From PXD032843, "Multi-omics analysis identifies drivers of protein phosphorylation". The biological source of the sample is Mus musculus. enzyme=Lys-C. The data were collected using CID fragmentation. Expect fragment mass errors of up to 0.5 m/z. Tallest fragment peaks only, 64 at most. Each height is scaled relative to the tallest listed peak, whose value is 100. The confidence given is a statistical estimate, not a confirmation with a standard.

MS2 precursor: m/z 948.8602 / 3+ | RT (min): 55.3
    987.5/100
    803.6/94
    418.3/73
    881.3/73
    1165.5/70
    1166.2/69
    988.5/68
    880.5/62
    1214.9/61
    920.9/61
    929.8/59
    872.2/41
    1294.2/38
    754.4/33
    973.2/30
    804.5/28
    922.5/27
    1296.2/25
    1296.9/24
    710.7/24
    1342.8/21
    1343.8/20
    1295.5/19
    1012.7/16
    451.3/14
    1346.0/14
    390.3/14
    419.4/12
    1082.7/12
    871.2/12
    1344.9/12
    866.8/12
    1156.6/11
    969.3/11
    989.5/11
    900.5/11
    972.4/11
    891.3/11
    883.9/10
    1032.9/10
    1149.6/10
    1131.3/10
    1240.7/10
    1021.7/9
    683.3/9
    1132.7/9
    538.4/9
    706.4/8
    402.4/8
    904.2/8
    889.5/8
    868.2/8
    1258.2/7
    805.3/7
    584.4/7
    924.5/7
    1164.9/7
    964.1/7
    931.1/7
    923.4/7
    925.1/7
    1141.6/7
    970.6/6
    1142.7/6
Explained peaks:
451.3	y(1)
538.4	y(2)
706.4	y(4)
402.4	y(5) 2+
987.5	y(7)
710.7	y(8) 2+
754.4	y(9) 2+
868.2	y(11) 2+
1032.9	y(14) 2+
418.3	b(1)
929.8	b(11) 2+
970.6	y(7)-NH3
1156.6	y(16)-H2O 2+
584.4	b(3)-H3PO4
1141.6	b(8)-H3PO4
1240.7	b(9)-H3PO4
880.5	b(11)-H3PO4 2+
969.3	b(12)-H2O 2+
972.4	b(13)-H3PO4 2+
390.3	a(1)
803.6	y(5) or y(10) 2+
1012.7	b(13)-H2O 2+ or b(7)-H3PO4
1165.5	y(16) 2+ or y(17)-H3PO4 2+
419.4	b(1) isotope
988.5	y(7) isotope
Possible peptides: {"[TMTpro]-LPS[Phospho]VEEAEVSK[TMTpro]PSPPASK[TMTpro]": 0.98}
Modifications: a TMTpro tag on the N-terminus, phosphorylation on S3, a TMTpro tag on K11 and a TMTpro tag on K18
Formula: C105[13C]21H210N23[15N]6O41P
Monoisotopic mass: 2843.5503 Da
Precursor error: +3.0 ppm
Share of listed intensity explained: 49%
From protein: Ladinin-1 (Lad1, P57016)
Neutral mass: 2843.559 Da
Cleavage: one end was not made by the enzyme